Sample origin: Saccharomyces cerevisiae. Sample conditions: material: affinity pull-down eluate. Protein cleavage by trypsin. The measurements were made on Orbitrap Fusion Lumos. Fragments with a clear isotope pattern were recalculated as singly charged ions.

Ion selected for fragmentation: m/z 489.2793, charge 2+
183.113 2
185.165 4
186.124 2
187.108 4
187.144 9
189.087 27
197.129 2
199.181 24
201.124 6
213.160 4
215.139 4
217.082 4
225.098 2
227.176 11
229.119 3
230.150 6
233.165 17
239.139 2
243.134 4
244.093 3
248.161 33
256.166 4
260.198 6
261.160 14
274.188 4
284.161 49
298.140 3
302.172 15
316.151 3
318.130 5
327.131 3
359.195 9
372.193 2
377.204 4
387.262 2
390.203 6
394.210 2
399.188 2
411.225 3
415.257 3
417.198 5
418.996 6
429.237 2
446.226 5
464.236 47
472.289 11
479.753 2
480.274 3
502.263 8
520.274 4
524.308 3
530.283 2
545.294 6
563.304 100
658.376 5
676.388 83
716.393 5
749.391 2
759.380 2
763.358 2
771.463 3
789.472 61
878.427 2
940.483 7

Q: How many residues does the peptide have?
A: The peptide is 9 residues long.

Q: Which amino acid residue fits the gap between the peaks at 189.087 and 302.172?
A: Between the peaks lies a gap of 113.085, matching leucine or isoleucine (L/I), for which the residue mass is 113.084.

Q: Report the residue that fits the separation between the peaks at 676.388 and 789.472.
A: The gap is 113.084, which matches leucine or isoleucine (L/I), residue mass 113.084.

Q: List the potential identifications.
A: STLIVSETK
P(correct): 99%

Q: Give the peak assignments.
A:
185.165 → int. IV-CO
187.108 → int. VS
187.144 → int. TL-CO
189.087 → b2
197.129 → int. TL-H2O
199.181 → int. LI-CO
213.160 → int. IV
215.139 → int. TL
217.082 → int. SE
227.176 → int. LI
230.150 → y2-H2O
248.161 → y2
284.161 → b3-H2O
298.140 → int. VSE-H2O
302.172 → b3
316.151 → int. VSE
318.130 → int. SET
359.195 → y3-H2O
377.204 → y3
387.262 → a4
415.257 → b4
417.198 → int. VSET
429.237 → int. IVSE
446.226 → y4-H2O
464.236 → y4
480.274 → p-H2O++
545.294 → y5-H2O
563.304 → y5
658.376 → y6-H2O
676.388 → y6
771.463 → y7-H2O
789.472 → y7